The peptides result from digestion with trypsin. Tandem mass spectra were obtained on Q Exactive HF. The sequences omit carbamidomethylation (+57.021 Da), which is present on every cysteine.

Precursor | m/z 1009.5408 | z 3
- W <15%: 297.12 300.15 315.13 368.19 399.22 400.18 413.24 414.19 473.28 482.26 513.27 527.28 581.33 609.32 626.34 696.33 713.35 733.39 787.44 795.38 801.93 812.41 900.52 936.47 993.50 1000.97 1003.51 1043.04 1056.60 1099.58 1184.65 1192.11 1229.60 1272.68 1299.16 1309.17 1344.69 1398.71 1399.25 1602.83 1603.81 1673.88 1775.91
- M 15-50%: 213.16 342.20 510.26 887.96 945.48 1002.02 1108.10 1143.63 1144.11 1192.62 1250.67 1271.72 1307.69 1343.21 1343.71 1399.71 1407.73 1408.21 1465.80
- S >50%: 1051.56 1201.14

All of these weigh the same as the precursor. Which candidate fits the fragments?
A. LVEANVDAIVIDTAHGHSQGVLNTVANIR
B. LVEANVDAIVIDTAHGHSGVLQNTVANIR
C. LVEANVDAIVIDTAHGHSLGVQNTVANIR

Candidate A. Matched b and y ions stand at 27 for A, 25 for B and 25 for C.

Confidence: confident
Peak assignments: 1201.14 = y23++; 1051.56 = y20++; 213.16 = b2+; 1108.10 = y21++; 1343.71 = y26++ iso1; 1002.02 = y19++; 1143.63 = y22++; 1307.69 = y25++; 1465.80 = y14+; 887.96 = y17++; 1407.73 = y27++; 1250.67 = y24++; 342.20 = b3+; 510.26 = b5-NH3+; 945.48 = y18++; 1343.21 = y26++; 1192.62 = y23-NH3++; 1271.72 = y12+; 801.93 = y15++; 1602.83 = y15+; 527.28 = b5+; 609.32 = b6-NH3+; 315.13 = int. EAN; 1056.60 = y10+; 300.15 = int. VEA; 900.52 = y8+; 1043.04 = y20-NH3++; 626.34 = b6+; 787.44 = y7+; 413.24 = b4+; 473.28 = y4+; 1192.11 = y23-H2O++; 297.12 = int. EAN-H2O; 795.38 = b8-NH3+; 1398.71 = y27-H2O++; 936.47 = y18-H2O++; 812.41 = b8+; 414.19 = int. VEAN; 993.50 = y19-NH3++; 1673.88 = y16+; 733.39 = y14++; 399.22 = int. VDAI; 1299.16 = y25-NH3++; 1099.58 = y21-NH3++